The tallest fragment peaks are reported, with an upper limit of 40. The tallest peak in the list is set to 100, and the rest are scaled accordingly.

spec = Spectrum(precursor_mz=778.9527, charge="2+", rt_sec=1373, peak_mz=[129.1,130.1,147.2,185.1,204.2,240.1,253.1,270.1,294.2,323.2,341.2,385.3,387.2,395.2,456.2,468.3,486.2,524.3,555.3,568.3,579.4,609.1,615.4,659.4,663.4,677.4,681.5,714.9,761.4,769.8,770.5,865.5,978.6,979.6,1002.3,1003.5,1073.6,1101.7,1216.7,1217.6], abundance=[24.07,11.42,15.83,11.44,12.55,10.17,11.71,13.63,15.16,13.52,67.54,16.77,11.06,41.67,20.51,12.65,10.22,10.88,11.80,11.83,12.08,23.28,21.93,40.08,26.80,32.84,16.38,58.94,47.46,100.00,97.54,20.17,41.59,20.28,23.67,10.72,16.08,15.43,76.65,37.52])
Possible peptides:
  LRNIAIIAHVDHGK: 99%
Modified residues: none
Chemical formula: C69H117N23O18
Calculated mass: 1555.8947 Da
Precursor error: -2.5 ppm
Bond coverage: 9 of 13
Observed mass: 1555.891 Da
Fragment annotation:
| m/z | ion |
|---|---|
| 129.1 | y1-18 |
| 147.2 | y1 |
| 204.2 | y2 |
| 253.1 | b2-17 |
| 270.1 | b2 |
| 323.2 | y3-18 |
| 341.2 | y3 |
| 456.2 | y4 |
| 486.2 | y9-18^2 |
| 555.3 | y5 |
| 568.3 | b5 |
| 609.1 | b11^2 |
| 663.4 | b6-18 |
| 677.4 | b12^2 |
| 681.5 | b6 |
| 769.8 | precursor-18^2 |
| 865.5 | b8 |
| 1073.6 | a10 |
| 1101.7 | b10 |
| 1216.7 | b11 |
| 1217.6 | b11+i |

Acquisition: Peptides were generated by digestion with trypsin. MS/MS on Orbitrap Fusion, fragmentation by HCD. Fragments were measured at unit resolution, so match them within 0.5 m/z.